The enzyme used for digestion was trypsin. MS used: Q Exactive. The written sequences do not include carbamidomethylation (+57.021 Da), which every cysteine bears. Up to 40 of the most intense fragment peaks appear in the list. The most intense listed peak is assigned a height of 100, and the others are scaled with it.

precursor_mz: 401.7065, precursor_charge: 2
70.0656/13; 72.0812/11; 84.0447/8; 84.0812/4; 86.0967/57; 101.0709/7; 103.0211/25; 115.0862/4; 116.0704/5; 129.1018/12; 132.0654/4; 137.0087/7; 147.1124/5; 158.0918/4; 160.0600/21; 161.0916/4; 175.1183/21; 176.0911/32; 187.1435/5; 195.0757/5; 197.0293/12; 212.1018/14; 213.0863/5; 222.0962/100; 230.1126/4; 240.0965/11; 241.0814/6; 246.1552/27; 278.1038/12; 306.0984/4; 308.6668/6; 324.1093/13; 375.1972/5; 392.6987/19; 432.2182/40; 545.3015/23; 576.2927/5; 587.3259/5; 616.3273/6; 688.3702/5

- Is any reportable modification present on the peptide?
  No, none to report.

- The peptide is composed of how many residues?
  7 residues in total.

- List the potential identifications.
  QELGEAR (0.99)

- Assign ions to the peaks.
  immonium E-H2O: 84.0447
immonium L/I: 86.0967
a1: 101.0709
y1-NH3: 158.0918
y1: 175.1183
a2: 230.1126
b2-H2O: 240.0965
b2-NH3: 241.0814
y2: 246.1552
y3: 375.1972
precursor-H2O^2: 392.6987
y4: 432.2182
y5: 545.3015